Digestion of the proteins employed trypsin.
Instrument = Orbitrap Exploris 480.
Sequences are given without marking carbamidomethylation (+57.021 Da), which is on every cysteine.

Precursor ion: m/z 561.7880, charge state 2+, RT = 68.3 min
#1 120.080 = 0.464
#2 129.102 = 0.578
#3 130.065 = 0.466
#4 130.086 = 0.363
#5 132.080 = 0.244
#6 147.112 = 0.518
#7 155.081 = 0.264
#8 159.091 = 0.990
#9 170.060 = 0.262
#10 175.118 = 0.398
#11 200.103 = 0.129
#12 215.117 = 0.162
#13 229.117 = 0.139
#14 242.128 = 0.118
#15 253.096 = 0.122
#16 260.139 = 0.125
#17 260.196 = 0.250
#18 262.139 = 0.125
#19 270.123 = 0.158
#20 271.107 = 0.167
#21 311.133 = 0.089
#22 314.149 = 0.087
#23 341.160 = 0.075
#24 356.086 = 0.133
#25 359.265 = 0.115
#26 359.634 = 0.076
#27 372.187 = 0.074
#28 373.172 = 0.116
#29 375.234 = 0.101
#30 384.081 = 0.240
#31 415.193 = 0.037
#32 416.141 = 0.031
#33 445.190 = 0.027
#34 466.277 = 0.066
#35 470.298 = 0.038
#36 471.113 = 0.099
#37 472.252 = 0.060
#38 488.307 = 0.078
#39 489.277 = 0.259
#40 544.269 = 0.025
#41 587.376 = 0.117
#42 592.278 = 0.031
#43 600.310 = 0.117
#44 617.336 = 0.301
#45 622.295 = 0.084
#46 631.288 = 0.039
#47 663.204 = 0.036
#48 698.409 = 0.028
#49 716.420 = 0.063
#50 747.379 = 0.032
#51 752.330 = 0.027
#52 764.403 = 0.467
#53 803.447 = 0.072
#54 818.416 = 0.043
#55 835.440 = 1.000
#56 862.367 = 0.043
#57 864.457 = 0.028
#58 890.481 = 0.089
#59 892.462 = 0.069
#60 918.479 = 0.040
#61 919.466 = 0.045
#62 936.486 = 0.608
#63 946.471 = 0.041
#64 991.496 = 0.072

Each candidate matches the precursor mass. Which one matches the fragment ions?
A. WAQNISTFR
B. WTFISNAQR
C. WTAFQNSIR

WTAFQNSIR (C). Count the b and y ions that match: 2 for A, 3 for B and 7 for C.

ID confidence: almost certain, 99%
Assigned peaks: 835.44 [y7], 159.09 [immonium W], 936.49 [y8], 764.40 [y6], 120.08 [immonium F], 175.12 [y1], 617.34 [y5], 489.28 [y4], 270.12 [b2-H2O], 260.14 [a2], 600.31 [y5-NH3], 375.23 [y3], 341.16 [b3-H2O], 472.25 [y4-NH3], 919.47 [y8-NH3], 818.42 [y7-NH3], 918.48 [y8-H2O], 747.38 [y6-NH3]